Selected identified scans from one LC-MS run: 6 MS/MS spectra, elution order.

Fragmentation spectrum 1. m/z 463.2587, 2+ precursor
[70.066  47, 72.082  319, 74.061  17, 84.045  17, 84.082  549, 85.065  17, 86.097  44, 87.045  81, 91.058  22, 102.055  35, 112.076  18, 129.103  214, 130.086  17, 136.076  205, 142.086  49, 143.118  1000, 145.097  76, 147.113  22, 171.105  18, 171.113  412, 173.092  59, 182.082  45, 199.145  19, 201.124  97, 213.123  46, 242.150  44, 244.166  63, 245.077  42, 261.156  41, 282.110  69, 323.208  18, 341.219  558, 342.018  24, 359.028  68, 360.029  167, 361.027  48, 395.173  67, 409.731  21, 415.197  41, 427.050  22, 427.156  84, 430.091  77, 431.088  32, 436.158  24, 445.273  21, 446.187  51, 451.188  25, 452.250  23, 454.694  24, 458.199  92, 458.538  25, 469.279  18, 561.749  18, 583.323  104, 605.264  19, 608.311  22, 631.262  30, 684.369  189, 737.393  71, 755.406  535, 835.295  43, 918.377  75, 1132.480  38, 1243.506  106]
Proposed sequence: AVATNQPPK [99%]
Monoisotopic mass: 924.5029 Da
Cleavages seen: 7 of 8
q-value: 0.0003
Precursor neutral mass: 924.503 Da
Order not fixed by the main ion series: A1-V2
Labelled peaks: {"70.066": "immonium P", "72.082": "immonium V", "74.061": "immonium T", "84.045": "immonium Q-NH3", "84.082": "immonium K-NH3", "129.103": "y1-H2O", "130.086": "y1-NH3", "143.118": "a2", "145.097": "int. AT-CO", "147.113": "y1", "171.113": "b2", "173.092": "int. AT", "242.150": "b3", "244.166": "y2", "323.208": "y3-H2O", "341.219": "y3", "415.197": "int. ATNQ", "452.250": "y4-NH3", "469.279": "y4", "583.323": "y5", "684.369": "y6", "737.393": "y7-H2O", "755.406": "y7"}

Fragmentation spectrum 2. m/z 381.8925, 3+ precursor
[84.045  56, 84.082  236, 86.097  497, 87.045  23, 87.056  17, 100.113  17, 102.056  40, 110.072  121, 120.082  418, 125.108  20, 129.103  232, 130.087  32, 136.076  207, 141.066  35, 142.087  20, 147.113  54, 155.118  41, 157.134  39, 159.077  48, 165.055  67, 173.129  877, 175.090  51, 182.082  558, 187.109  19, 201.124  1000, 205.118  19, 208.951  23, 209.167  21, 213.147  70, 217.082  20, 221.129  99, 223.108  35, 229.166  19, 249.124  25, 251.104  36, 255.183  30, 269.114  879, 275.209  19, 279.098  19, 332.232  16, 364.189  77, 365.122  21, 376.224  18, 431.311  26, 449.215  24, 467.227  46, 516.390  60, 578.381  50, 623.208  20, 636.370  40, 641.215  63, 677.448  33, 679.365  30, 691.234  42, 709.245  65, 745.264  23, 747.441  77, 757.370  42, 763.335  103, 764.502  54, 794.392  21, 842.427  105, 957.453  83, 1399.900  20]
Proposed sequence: HTLDVFKRK [95%]
Monoisotopic mass: 1142.6560 Da
Cleavages seen: 4 of 8
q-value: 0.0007
Precursor neutral mass: 1142.656 Da
Order not fixed by the main ion series: H1-D4, K7-R8
Labelled peaks: {"84.082": "immonium K-NH3", "86.097": "immonium L/I", "110.072": "immonium H", "120.082": "immonium F", "129.103": "y1-H2O", "130.087": "y1-NH3", "147.113": "y1", "431.311": "y3", "449.215": "b4-H2O", "467.227": "b4", "578.381": "y4", "677.448": "y5"}

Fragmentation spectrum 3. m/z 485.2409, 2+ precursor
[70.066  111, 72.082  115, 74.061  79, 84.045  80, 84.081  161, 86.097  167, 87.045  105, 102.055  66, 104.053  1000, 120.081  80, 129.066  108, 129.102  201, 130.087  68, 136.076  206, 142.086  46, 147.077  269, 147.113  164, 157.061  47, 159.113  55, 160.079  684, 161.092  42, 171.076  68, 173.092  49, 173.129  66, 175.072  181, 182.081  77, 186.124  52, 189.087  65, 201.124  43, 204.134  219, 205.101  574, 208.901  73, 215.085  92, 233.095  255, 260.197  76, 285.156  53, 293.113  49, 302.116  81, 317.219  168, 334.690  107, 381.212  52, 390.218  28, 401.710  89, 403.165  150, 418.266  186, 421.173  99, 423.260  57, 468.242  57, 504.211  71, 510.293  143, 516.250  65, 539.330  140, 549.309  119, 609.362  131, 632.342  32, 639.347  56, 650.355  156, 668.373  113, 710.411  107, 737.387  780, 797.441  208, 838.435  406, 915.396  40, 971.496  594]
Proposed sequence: MTSTMTIGK [99%]
Monoisotopic mass: 968.4671 Da
Cleavages seen: 8 of 8
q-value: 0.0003
Precursor neutral mass: 968.467 Da
Order not fixed by the main ion series: none
Labelled peaks: {"74.061": "immonium T", "84.081": "immonium K-NH3", "86.097": "immonium L/I", "104.053": "immonium M", "129.102": "y1-H2O", "130.087": "y1-NH3", "147.113": "y1", "161.092": "int. TS-CO", "171.076": "int. TS-H2O", "186.124": "y2-H2O", "189.087": "int. TS", "201.124": "y4-NH3 2+", "204.134": "y2", "205.101": "a2", "215.085": "b2-H2O", "233.095": "b2", "302.116": "b3-H2O", "317.219": "y3", "403.165": "b4-H2O", "418.266": "y4", "421.173": "b4", "549.309": "y5", "632.342": "y6-H2O", "650.355": "y6", "737.387": "y7", "838.435": "y8"}

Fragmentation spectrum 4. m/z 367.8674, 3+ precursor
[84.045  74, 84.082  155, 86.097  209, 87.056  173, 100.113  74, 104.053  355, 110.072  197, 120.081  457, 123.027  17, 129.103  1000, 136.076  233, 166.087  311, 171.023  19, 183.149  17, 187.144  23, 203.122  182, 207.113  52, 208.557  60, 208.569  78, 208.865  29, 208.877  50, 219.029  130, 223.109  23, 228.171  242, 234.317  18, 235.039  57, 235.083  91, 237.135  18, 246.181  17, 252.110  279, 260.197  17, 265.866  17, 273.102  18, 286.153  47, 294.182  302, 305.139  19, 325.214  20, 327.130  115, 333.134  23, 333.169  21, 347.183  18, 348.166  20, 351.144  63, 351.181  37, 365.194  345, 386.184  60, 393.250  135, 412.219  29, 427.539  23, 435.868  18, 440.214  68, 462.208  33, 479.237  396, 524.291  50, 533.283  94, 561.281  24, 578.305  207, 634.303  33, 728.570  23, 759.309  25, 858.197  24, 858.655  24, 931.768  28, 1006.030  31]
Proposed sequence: NHINVMVKF [99%]
Monoisotopic mass: 1100.5801 Da
Cleavages seen: 7 of 8
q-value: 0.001
Precursor neutral mass: 1100.580 Da
Order not fixed by the main ion series: N1-H2
Labelled peaks: {"84.082": "immonium K-NH3", "86.097": "immonium L/I", "87.056": "a1", "104.053": "immonium M", "110.072": "immonium H", "120.081": "immonium F", "166.087": "y1", "228.171": "int. VK", "235.083": "b2-NH3", "252.110": "b2", "294.182": "y2", "347.183": "b3-H2O", "348.166": "b3-NH3", "365.194": "b3", "393.250": "y3", "462.208": "b4-NH3", "479.237": "b4", "524.291": "y4", "561.281": "b5-NH3", "578.305": "b5"}

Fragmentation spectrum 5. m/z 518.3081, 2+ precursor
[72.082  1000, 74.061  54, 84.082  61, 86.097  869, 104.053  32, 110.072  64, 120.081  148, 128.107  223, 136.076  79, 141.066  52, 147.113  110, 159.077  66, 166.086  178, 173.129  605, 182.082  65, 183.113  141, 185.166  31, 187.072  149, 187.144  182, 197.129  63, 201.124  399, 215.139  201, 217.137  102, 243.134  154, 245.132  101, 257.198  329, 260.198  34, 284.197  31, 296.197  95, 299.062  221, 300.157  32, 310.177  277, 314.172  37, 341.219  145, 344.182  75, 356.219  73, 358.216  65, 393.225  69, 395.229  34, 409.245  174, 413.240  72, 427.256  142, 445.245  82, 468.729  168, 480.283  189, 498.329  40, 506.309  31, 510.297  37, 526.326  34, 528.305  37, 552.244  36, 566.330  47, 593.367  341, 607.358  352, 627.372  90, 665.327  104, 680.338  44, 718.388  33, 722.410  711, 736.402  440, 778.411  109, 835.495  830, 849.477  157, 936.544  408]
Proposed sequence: VTLELAVYK [99%]
Monoisotopic mass: 1034.6012 Da
Cleavages seen: 8 of 8
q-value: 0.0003
Precursor neutral mass: 1034.602 Da
Order not fixed by the main ion series: none
Labelled peaks: {"72.082": "immonium V", "74.061": "immonium T", "84.082": "immonium K-NH3", "86.097": "immonium L/I", "136.076": "immonium Y", "147.113": "y1", "173.129": "a2", "183.113": "b2-H2O", "187.144": "int. TL-CO", "197.129": "int. TL-H2O", "201.124": "b2", "215.139": "int. TL", "243.134": "int. LE", "284.197": "int. LAV", "296.197": "b3-H2O", "310.177": "y2", "314.172": "int. ELA", "344.182": "int. TLE", "356.219": "int. LEL", "409.245": "y3", "413.240": "int. ELAV", "427.256": "int. LELA", "480.283": "y4", "593.367": "y5", "627.372": "b6", "722.410": "y6", "835.495": "y7", "936.544": "y8"}

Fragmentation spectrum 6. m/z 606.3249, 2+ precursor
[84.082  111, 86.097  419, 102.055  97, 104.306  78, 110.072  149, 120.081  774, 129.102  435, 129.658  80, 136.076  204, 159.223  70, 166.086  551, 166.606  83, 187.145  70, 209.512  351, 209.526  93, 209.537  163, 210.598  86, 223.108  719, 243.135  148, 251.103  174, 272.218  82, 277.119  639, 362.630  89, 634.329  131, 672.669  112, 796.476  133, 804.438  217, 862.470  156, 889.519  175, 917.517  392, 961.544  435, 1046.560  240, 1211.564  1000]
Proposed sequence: SYVQRVALEF [99%]
Monoisotopic mass: 1210.6346 Da
Cleavages seen: 6 of 9
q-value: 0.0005
Precursor neutral mass: 1210.635 Da
Order not fixed by the main ion series: S1-Y2, Q4-R5, V6-A7
Labelled peaks: {"86.097": "immonium L/I", "102.055": "immonium E", "120.081": "immonium F", "136.076": "immonium Y", "166.086": "y1", "223.108": "a2", "243.135": "int. LE", "251.103": "b2", "277.119": "y2-H2O", "634.329": "b5", "804.438": "b7", "862.470": "y7", "889.519": "a8", "917.517": "b8", "961.544": "y8", "1046.560": "b9"}

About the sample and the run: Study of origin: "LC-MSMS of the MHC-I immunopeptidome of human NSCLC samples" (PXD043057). Sample origin: Homo sapiens. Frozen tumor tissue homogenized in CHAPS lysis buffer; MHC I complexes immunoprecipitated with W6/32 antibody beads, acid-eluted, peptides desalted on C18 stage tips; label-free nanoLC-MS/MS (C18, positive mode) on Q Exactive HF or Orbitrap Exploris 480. Sample conditions: material: lung tumor tissue; clinical group: non-small cell lung carcinoma; extract: MHC class I immunoprecipitation (W6/32), eluted peptides. Peptides analyzed as is, no protease digest.